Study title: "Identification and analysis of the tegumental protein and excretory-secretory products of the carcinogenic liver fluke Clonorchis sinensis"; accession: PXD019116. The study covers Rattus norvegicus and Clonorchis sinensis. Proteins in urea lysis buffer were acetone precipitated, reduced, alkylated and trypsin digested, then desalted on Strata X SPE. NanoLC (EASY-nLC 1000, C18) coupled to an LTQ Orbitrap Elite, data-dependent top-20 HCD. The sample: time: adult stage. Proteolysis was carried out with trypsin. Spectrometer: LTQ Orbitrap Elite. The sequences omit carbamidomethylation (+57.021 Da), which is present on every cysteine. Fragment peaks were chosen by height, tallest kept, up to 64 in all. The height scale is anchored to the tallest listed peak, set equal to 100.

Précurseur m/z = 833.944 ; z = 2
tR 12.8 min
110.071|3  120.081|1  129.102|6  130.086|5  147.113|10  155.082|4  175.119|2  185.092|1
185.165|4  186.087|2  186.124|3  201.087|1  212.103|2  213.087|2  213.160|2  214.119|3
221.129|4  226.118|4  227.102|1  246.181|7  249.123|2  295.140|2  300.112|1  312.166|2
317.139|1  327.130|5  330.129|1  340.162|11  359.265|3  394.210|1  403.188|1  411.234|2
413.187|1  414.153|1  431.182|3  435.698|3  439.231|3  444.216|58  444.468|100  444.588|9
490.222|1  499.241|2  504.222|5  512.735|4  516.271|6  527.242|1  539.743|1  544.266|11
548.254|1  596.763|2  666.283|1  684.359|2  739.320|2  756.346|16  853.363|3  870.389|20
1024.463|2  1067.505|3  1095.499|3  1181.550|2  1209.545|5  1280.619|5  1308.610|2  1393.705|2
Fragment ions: y(1)-H2O (129.102), y(1)-NH3 (130.086), y(1) (147.113), int PGA (226.118), y(2) (246.181), b(2)-NH3 (300.112), b(2) (317.139), int PDN (327.130), int NPGA (340.162), y(3) (359.265), a(3) (403.188), b(3)-NH3 (414.153), b(3) (431.182), b(7)^2 (435.698), int PGANV (439.231), b(9)-NH3^2 (504.222), b(9)^2 (512.735), a(4) (516.271), b(4)-NH3 (527.242), b(10)-NH3^2 (539.743), b(4) (544.266), b(10)^2 (548.254), b(11)-NH3^2 (596.763), b(6)-NH3 (739.320), b(6) (756.346), b(7)-NH3 (853.363), b(7) (870.389), b(9) (1024.463), a(10) (1067.505), b(10) (1095.499), a(11) (1181.550), b(11) (1209.545), a(12) (1280.619), b(12) (1308.610)
Best hit: RCNLPDNPGANVLVK (99%)
Elemental formula: C70H119N23O22S | Monoisotopic mass: 1665.8621 Da | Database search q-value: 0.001 | Order taken from the database: R1-C2, P5-D6, P8-G9